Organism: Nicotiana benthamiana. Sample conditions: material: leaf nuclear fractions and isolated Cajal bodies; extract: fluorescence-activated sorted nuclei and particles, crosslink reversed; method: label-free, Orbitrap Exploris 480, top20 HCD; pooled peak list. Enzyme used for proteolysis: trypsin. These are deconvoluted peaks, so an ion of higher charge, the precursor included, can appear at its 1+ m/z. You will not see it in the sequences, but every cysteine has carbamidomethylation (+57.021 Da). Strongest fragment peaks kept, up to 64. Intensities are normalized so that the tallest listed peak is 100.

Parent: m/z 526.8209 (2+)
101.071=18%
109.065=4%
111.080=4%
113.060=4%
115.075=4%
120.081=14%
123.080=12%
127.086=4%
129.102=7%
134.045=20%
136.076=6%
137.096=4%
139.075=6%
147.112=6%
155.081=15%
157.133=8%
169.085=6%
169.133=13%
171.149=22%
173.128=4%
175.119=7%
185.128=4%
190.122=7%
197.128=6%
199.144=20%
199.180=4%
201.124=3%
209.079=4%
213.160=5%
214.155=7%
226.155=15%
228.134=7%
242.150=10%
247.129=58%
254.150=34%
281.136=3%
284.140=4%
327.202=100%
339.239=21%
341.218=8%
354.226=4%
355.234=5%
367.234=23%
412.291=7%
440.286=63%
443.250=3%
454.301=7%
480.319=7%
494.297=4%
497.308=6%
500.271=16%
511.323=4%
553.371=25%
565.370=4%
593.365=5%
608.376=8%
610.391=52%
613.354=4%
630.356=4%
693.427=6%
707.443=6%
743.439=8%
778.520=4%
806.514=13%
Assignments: y1 +D = 134.045, y2 +L = 247.129, y4 +PV = 443.250, y5 +G = 500.271, y6 +I = 613.354, b2 +VV = 199.144, b3 +Q = 327.202, b4 +I = 440.286, b5 +I = 553.371, b6 +G = 610.391, b7 +P = 707.443, b8 +V = 806.514, b6-NH3 = 593.365, a2 = 171.149, a4 = 412.291, a8 = 778.520, internal GP-CO = 127.086, internal GP = 155.081, internal PV-CO = 169.133, internal PV = 197.128, internal VL = 213.160, internal QI-CO = 214.155, internal VQ = 228.134, internal QI = 242.150, internal GPV = 254.150, internal VQI = 341.218, internal QII = 355.234, internal IGPV = 367.234, internal VQII = 454.301, Imm-Q = 101.071
Call: VVQIIGPVLD
Estimated probability: 99%
Monoisotopic mass: 1051.6277 Da; Share of listed intensity explained: 73%; Cleavages seen: 8 of 9; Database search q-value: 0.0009; Termini: one end was not made by the enzyme